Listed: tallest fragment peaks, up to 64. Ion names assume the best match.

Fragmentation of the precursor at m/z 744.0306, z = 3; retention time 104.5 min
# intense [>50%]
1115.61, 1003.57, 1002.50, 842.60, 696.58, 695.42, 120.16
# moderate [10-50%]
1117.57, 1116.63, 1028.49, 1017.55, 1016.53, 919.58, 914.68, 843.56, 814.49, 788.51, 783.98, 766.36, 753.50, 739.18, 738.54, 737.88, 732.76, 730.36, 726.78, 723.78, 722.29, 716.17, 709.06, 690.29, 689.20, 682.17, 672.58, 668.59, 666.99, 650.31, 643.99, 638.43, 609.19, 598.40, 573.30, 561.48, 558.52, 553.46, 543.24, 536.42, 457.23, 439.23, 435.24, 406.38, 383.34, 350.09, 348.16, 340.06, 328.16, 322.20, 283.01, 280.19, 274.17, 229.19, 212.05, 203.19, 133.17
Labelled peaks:
y5: 695.42
F immonium: 120.16
y8 or b10: 1115.61
y7: 1002.50
y6: 842.60
y5(2+): 348.16
y6 M+1: 843.56
y4: 598.40
b7: 788.51
b2: 203.19
b5-H2O: 543.24
b10(2+) or y8(2+): 558.52
y2: 322.20
b9: 1016.53
y3: 435.24
b17(2+): 1028.49
Peptide: SDFPNQVNNVLC(cam)FPYIFR (confidence 99%)
Mods: carbamidomethylation on C12 | Molecular formula: C103H148N26O28S | Mass error: +1.0 ppm | Bonds covered: 10 of 17 | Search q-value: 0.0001 | Observed mass: 2229.070 Da

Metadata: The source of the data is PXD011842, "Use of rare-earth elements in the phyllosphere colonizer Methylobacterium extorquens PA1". The sample originates from Methylorubrum extorquens PA1. Recorded for this sample: strain: PA1; material: bacterial cells; setting: in planta (Arabidopsis thaliana phyllosphere). Proteolytic enzyme: trypsin. MS/MS on Orbitrap Fusion, fragmentation by HCD. The fragment scans are low resolution (about ±0.5 m/z).